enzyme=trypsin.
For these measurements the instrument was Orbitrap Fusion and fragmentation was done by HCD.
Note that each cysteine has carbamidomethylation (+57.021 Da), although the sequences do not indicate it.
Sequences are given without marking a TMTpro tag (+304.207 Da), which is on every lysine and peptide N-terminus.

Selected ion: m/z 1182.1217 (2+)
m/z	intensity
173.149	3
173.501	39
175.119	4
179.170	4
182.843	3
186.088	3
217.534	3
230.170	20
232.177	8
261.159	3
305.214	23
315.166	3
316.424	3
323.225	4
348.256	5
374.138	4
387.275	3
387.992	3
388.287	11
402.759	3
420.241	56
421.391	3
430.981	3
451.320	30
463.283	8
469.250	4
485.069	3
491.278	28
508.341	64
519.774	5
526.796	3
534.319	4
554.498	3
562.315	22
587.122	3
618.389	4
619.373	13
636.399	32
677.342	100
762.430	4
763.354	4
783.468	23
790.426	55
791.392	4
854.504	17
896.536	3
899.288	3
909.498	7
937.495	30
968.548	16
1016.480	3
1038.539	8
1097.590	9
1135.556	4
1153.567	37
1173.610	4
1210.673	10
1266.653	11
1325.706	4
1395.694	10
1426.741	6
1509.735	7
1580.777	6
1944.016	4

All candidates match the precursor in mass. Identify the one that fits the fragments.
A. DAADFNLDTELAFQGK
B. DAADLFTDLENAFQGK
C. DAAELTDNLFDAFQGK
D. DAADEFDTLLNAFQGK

Which one? B, DAADLFTDLENAFQGK. Ion matches (b and y): 12 for A, 23 for B, 11 for C and 14 for D.

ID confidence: 0.99
Peak labels:
int(NA) 186.088
int(LF) 261.159
intact tag 305.214
b(1) 420.241
y(1) 451.320
a(2) 463.283
b(2) 491.278
y(2) 508.341
a(3) 534.319
b(3) 562.315
y(3)-H2O 618.389
y(3)-NH3 619.373
y(3) 636.399
b(4) 677.342
a(5) 762.430
y(4) 783.468
b(5) 790.426
y(5) 854.504
a(6) 909.498
b(6) 937.495
y(6) 968.548
b(7) 1038.539
y(7) 1097.590
b(8)-H2O 1135.556
b(8) 1153.567
precursor-NH3^2 1173.610
y(8) 1210.673
b(9) 1266.653
y(9) 1325.706
b(10) 1395.694
y(10) 1426.741
b(11) 1509.735
b(12) 1580.777
y(15) 1944.016